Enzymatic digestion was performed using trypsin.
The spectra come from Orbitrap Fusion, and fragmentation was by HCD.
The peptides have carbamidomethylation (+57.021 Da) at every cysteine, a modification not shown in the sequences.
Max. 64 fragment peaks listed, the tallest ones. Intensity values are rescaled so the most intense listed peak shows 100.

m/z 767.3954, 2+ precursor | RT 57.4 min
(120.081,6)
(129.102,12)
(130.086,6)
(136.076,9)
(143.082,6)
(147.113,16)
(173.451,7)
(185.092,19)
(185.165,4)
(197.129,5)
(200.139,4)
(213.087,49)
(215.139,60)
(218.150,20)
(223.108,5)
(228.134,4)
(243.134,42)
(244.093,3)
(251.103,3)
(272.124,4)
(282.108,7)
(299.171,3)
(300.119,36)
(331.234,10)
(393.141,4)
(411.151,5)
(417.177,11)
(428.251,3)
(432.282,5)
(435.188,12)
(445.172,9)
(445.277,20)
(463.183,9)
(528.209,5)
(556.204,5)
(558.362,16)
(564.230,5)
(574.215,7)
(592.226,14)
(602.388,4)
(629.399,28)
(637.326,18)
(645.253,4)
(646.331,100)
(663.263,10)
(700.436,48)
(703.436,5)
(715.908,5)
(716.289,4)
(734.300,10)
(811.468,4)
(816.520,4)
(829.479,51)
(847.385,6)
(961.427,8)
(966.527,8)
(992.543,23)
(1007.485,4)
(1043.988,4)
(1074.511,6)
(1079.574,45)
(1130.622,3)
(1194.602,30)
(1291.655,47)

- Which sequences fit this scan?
  IEPDSYEAALNLAK
Conf.: 0.99
Other contenders: none found

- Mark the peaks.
  - y12 2+, 646.33
- a2, 215.14
- y8, 829.48
- PD internal, 213.09
- y7, 700.44
- y12, 1291.66
- y10, 1079.57
- b2, 243.13
- PDS internal, 300.12
- y11, 1194.60
- y6, 629.40
- y9, 992.54
- y4, 445.28
- y2, 218.15
- PD-CO internal, 185.09
- y12-H2O 2+, 637.33
- y5, 558.36
- y1, 147.11
- PDSYE internal, 592.23
- y1-H2O, 129.10
- YEAA internal, 435.19
- PDSYEA internal, 663.26
- y3, 331.23
- PDSY internal, 463.18
- immonium Y, 136.08
- PDS-H2O internal, 282.11
- y1-NH3, 130.09
- AA internal, 143.08
- SY-CO internal, 223.11
- LN internal, 228.13
- y2-H2O, 200.14
- y8-H2O, 811.47
- EAA internal, 272.12
- ALN internal, 299.17
- SY internal, 251.10
- y4-NH3, 428.25

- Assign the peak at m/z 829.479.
  Ion y8 is the peak at m/z 829.479: the last 8 residues (EAALNLAK), charge 1+.

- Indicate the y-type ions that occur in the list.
  y1, y2, y3, y4, y5, y6, y7, y8, y9, y10, y11 and y12.

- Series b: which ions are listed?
  b2.

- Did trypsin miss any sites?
  None.